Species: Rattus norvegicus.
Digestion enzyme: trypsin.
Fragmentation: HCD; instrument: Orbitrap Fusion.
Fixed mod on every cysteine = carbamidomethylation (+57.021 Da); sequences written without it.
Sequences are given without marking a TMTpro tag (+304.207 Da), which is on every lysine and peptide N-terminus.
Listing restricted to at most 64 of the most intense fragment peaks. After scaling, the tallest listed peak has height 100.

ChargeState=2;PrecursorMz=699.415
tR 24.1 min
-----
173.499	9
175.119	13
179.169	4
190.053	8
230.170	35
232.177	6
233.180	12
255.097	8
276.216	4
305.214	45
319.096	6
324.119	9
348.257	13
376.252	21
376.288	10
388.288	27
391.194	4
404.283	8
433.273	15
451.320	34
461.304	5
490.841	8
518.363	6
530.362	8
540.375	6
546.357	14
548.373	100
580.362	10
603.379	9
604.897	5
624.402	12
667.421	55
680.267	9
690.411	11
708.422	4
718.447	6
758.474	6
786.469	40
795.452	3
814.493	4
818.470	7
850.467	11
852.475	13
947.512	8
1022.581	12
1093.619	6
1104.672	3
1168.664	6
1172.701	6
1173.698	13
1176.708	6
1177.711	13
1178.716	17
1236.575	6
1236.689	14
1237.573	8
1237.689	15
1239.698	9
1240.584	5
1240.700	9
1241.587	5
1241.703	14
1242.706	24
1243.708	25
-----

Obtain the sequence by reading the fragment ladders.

The precursor m/z of 699.415 at charge 2+ translates to a neutral mass of 1396.815 Da.

y ladder from the C-terminus, baseline water + proton = 19.018:
y1 451.320: +432.302 = K(+304.21)
y2 580.362: +129.042 = E
y3 708.422: +128.060 = Q
y4 795.452: +87.030 = S
y5 852.475: +57.023 = G
y7 1022.581: +170.106 = a gap consistent with A + V, or G + L/I
The whole peptide (MH+) lies 375.24 above the last y ion, matching A with the terminal +304.21

b series, read from the N-terminus, starting from a proton (1.007):
b1 376.252: +375.245 = A with the terminal +304.21
b2 433.273: +57.021 = G
b3 546.357: +113.084 = L/I
b4 603.379: +57.022 = G
b5 690.411: +87.032 = S
b6 818.470: +128.059 = Q
b7 947.512: +129.042 = E
Interval from the last b ion to the full peptide (MH+ less H2O): 432.30 = K(+304.21)

Calculated mass 1396.817 Da; matched peptide AGLGSQEK. The steps do not tell L from I, so the letters chosen there are not shown by the ladders.

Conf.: very high
Assigned peaks: 451.32 y1, 580.36 y2, 708.42 y3, 795.45 y4, 852.48 y5, 1022.58 y7, 376.25 b1, 433.27 b2, 546.36 b3, 603.38 b4, 690.41 b5, 818.47 b6, 947.51 b7, 348.26 a1, 518.36 a3, 305.21 intact tag